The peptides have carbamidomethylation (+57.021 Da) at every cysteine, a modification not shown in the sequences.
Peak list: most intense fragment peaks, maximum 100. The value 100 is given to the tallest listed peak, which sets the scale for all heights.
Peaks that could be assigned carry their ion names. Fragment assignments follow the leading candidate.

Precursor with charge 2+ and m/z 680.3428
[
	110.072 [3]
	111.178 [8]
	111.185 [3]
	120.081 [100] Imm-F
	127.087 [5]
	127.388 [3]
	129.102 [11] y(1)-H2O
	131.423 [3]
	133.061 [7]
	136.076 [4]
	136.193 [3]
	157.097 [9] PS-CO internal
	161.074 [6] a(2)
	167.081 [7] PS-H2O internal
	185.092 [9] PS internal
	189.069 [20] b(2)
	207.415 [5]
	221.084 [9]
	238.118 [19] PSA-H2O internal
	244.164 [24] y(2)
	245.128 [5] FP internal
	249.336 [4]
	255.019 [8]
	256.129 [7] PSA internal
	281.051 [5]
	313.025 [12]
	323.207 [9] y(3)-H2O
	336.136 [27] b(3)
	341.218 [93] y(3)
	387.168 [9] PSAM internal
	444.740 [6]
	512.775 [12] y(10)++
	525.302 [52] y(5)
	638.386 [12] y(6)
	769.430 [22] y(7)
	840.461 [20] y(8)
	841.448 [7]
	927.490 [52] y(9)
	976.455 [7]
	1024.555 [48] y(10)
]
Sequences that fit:
- MGFPSAMLPSPPK, probability 99%
Modifications: none; Precursor mass error: -1.2 ppm; Share of listed intensity explained: 85%; Stretches of unproven order: M1-G2, P9-S10, P12-K13

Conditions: Biological source: Homo sapiens. Fragmented using HCD.